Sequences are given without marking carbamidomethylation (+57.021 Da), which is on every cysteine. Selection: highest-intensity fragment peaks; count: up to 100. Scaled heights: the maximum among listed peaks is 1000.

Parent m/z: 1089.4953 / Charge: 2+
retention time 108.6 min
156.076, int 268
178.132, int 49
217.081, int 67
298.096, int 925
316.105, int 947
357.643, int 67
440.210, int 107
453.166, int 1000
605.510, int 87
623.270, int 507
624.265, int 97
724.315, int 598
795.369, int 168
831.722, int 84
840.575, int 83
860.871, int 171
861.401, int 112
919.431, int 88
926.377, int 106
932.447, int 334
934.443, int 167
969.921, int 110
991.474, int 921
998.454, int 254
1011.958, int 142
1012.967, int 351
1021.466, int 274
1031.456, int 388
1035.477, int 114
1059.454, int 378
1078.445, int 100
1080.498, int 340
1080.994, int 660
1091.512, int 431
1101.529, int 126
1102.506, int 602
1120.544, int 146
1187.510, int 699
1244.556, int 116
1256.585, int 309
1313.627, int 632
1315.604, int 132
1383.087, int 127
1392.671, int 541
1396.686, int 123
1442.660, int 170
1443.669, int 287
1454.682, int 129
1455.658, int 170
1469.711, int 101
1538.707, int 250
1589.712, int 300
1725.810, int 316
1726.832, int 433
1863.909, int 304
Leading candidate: AGISEMFEGHQGPITGIHCH
Estimated confidence: 99%
Calculated mass: 2176.9782 Da
Precursor mass error: -1.0 ppm
Protein match: Cytoplasmic dynein 1 intermediate chain 2 (DYNC1I2, Q13409)
Residues: 466-485
Organism: Homo sapiens
Observed mass: 2176.976 Da
Order taken from the database: A1-E5, P13-I14, G16-I17
Annotated peaks: {"156.076": "y1 +H", "316.105": "y2 +C", "453.166": "y3 +H", "623.270": "y5 +GI", "724.315": "y6 +T", "934.443": "y8 +PI", "991.474": "y9 +G", "1256.585": "y11 +HQ", "1313.627": "y12 +G", "1442.660": "y13 +E", "1589.712": "y14 +F", "795.369": "y14(2+)", "860.871": "y15(2+) +M", "1059.454": "b10", "1187.510": "b11 +Q", "1244.556": "b12 +G", "1454.682": "b14 +PI", "1725.810": "b17 +TGI", "1011.958": "b19(2+) +HC", "298.096": "y2-H2O", "1101.529": "y10-H2O", "1102.506": "y10-NH3", "440.210": "b5-H2O", "1538.707": "b15-NH3", "1031.456": "a10", "1080.498": "prec-H2O(2+)", "1080.994": "prec-NH3(2+)", "217.081": "int SE", "1443.669": "y13 M+1"}

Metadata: The sample under study is from Homo sapiens. Fragmentation was carried out by HCD.